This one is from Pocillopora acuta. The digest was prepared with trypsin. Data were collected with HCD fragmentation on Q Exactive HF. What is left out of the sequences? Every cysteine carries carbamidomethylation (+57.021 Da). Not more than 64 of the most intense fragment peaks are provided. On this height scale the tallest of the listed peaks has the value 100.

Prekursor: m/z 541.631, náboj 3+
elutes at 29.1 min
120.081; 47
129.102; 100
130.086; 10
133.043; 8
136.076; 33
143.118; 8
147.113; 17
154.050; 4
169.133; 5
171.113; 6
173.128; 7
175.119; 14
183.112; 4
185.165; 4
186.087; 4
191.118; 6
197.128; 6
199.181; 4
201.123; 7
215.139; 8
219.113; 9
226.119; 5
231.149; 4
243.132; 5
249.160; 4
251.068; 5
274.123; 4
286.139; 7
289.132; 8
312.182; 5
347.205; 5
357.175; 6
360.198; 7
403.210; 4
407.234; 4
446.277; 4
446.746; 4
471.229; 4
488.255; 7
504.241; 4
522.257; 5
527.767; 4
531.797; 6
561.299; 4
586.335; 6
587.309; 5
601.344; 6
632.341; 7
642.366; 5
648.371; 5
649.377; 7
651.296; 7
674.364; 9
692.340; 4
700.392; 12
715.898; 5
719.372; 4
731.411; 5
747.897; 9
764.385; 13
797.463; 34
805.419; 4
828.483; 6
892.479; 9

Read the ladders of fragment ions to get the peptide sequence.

The 3+ precursor ion, m/z 541.631, has neutral mass 1621.871 Da.

y series, read from the C-terminus, beginning at water plus a proton (19.018):
y1 147.113: +128.095 = K
y3 407.234: +260.121 = maybe L/I + M(+15.99), or P + Y; order not shown
y4 522.257: +115.023 = D
y5 651.296: +129.039 = E
y6 764.385: +113.089 = L/I
y7 892.479: +128.094 = K
How far from the last y ion to MH+? 730.40 = residues left unassigned

For the b series, read from the N-terminus and start from a proton (1.007):
b? 347.205: +346.198 = residues left unassigned
b? 446.277: +99.072 = V
b? 561.299: +115.022 = D
b? 632.341: +71.042 = A
b? 731.411: +99.070 = V

Combined: <346.198>VDAVKLED<260.121>K. These steps give only the mass of each gap. L stands for leucine or isoleucine, which have the same mass.

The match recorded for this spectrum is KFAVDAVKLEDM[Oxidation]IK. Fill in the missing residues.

Gap 346.198 -> KFA (346.200)
Gap 260.121 -> M[Oxidation]I (260.119)
The whole peptide comes to 1621.875 Da, against 1621.871 measured.

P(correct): 99%
Annotation: y1-H2O = 129.102; immonium F = 120.081; y1 = 147.113; y6 = 764.385; y6-CH4SO = 700.392; y1-NH3 = 130.086; y7 = 892.479; y13^2 = 747.897; y12^2 = 674.364; b6 = 632.341; int(AVD) = 286.139; y5 = 651.296; int(AVDA) = 357.175; y7-CH4SO = 828.483; y9^2 = 531.797; y12-CH4SO^2 = 642.366; b3 = 347.205; y13-CH4SO^2 = 715.898; b7 = 731.411; y4 = 522.257; y3 = 407.234; y4-H2O = 504.241; b4 = 446.277; y7^2 = 446.746; b5 = 561.299
Likely also present: LNKFESLELCKPVLQQGR [z=4] - y1 = 175.119; y3 = 360.198; y4 = 488.255; y5 = 601.344; b6 = 719.372; y7 = 797.463